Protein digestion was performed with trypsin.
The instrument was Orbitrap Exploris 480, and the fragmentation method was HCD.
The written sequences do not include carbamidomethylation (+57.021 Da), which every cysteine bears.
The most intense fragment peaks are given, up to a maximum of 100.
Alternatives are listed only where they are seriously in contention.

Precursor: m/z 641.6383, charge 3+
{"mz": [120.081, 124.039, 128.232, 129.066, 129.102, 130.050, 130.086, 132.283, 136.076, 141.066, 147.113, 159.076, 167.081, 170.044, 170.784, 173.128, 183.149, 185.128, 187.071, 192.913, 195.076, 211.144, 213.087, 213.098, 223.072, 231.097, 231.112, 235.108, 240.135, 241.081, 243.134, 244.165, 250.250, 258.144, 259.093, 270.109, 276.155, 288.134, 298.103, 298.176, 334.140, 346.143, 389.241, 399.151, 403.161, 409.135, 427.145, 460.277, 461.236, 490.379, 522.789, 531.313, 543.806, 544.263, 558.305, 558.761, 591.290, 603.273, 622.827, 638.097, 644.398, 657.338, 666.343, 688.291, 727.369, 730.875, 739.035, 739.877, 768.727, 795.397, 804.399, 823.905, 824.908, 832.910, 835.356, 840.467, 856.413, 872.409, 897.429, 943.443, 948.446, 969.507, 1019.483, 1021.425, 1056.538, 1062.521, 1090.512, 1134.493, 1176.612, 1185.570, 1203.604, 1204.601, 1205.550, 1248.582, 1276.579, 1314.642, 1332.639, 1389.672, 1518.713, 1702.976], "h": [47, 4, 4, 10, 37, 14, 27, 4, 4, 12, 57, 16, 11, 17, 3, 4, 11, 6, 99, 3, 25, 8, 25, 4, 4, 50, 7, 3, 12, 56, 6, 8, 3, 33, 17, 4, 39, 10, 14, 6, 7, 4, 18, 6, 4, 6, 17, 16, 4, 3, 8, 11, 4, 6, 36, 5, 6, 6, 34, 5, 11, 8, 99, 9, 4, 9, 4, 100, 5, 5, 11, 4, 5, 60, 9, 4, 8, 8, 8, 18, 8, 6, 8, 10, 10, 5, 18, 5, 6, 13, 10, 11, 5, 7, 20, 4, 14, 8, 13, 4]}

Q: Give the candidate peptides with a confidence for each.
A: EEGEFSEAREDLAALEK
Confidence: high

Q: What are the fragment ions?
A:
Imm-F	120.081
y1-H2O	129.102
y1-NH3	130.086
y1	147.113
internal EG-CO	159.076
internal LA	185.128
internal EG	187.071
a2	231.097
internal FS	235.108
b2-H2O	241.081
internal LE	243.134
y2-H2O	258.144
b2	259.093
y2	276.155
b3-H2O	298.103
internal GEF	334.140
y3	389.241
b4-H2O	427.145
y4	460.277
y9++	522.789
y5	531.313
y10++	558.305
y11++	622.827
y6	644.398
y12-H2O++	657.338
y12++	666.343
b12-NH3++	688.291
y13-H2O++	730.875
y13++	739.877
y14-H2O++	795.397
y14++	804.399
y15-H2O++	823.905
y15++	832.910
y16++	897.429
y12-NH3	1314.642

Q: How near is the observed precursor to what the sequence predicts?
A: We calculate m/z 641.6374, so the error is +1.3 ppm.

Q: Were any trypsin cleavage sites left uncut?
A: 1, located after R9.

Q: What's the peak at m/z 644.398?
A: It is y6 at m/z 644.398: the last 6 residues (LAALEK), charge 1+.

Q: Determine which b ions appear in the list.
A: b2.